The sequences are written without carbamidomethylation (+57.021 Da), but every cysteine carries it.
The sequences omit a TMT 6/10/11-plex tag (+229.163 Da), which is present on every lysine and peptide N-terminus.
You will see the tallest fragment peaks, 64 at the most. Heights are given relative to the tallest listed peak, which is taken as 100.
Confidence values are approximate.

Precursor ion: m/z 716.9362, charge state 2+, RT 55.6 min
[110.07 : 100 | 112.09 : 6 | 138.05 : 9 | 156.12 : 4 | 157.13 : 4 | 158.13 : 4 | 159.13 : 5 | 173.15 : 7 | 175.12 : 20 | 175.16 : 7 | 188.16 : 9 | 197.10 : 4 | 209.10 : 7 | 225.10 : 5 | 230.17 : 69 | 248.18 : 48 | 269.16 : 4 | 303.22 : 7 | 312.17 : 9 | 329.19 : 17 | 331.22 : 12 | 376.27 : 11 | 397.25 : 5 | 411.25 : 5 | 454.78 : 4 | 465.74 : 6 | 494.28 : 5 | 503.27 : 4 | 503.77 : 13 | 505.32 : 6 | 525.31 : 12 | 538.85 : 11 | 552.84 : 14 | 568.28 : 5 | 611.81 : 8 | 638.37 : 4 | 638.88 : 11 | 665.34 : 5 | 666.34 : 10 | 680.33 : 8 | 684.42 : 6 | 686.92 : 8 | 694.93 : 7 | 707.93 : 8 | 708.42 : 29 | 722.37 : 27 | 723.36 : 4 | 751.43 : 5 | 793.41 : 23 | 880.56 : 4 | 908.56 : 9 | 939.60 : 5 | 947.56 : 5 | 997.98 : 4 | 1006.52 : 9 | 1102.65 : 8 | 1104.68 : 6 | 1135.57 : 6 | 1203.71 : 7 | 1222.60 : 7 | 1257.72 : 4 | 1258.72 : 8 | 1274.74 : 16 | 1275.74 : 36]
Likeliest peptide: TYGKPVPGR
Match confidence: 98%
Formula: C60[13C]8H111N15[15N]2O16
Precursor error: -1.8 ppm
Intensity explained: 32%
Backbone bonds with an ion: 5 of 8
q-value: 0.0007
Taxon: Bos taurus
Precursor neutral mass: 1431.858 Da
Termini: one end was not made by the enzyme
Annotated peaks:
y1	175.12
y3	329.19
y5	525.31
y7	939.60
y8	1102.65
b1	331.22
b2	494.28
b4	908.56
b4 2+	454.78
b6	1104.68
b6 2+	552.84
y3-NH3	312.17
a1	303.22
a4	880.56
precursor-H2O 2+	707.93
precursor-NH3 2+	708.42
immonium R-NH3	112.09
intact tag	230.17

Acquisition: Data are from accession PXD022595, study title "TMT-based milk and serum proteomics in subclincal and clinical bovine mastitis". The sample was sourced from Bos taurus. Recorded for this sample: material: serum. The proteins had been digested by trypsin. MS instrument: Q Exactive.